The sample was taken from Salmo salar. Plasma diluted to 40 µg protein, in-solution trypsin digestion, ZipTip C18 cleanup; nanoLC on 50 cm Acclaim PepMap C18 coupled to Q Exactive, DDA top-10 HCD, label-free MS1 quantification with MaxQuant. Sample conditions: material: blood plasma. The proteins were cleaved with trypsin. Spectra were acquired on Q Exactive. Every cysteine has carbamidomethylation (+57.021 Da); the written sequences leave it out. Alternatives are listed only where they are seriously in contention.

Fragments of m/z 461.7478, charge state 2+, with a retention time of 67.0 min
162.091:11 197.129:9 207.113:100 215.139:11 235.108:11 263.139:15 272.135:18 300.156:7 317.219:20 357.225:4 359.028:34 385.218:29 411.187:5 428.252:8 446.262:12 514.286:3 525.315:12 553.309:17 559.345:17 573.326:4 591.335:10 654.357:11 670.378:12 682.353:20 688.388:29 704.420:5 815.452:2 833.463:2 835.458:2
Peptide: SFEIEGLK
Confidence: 99%
Also possible: none found
Mods: none; Molecular formula: C42H67N9O14; Error: +0.3 ppm; Intensity explained: 50%; Bond coverage: 5 of 7; Neutral mass: 921.481 Da; Order taken from the database: G6-K8
Matched peaks: a2 at 207.11, b2 at 235.11, internal-IEG at 300.16, y3 at 317.22, y4-18 at 428.25, y4 at 446.26, y5 at 559.35, y6-18 at 670.38, y6 at 688.39, y7 at 835.46